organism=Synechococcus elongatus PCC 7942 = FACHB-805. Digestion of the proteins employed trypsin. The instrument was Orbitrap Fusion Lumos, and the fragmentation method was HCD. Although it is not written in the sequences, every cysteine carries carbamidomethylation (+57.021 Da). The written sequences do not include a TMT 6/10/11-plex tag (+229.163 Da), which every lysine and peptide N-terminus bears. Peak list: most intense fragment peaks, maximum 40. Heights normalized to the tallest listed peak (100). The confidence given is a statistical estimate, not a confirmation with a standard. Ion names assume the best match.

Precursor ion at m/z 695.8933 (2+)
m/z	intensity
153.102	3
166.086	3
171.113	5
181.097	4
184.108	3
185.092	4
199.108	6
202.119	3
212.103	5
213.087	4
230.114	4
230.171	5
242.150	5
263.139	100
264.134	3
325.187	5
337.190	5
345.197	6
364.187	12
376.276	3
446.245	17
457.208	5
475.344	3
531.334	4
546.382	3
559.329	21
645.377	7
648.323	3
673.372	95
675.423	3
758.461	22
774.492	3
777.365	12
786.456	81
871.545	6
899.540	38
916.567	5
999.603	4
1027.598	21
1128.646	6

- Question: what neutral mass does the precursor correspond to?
  It comes to 1389.772 Da, via (m/z − 1.00728) × 2.

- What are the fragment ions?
  166.086,y1
171.113,TP-CO internal
181.097,TP-H2O internal
199.108,TP internal
202.119,QT-CO internal
212.103,QT-H2O internal
230.114,QT internal
230.171,cleaved tag
242.150,LQ internal
263.139,y2
345.197,b1
364.187,y3
446.245,b2
531.334,a3
559.329,b3
645.377,a4
673.372,b4
758.461,a5
786.456,b5
871.545,a6
899.540,b6
999.603,a7
1027.598,b7
1128.646,b8

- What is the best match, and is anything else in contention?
  DTLNLLQTPF
ID confidence: 0.99

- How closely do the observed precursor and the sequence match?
  The m/z should be 695.8926 in theory, so the error is +1.0 ppm.

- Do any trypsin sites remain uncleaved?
  No site was missed.

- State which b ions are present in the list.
  b1, b2, b3, b4, b5, b6, b7 and b8.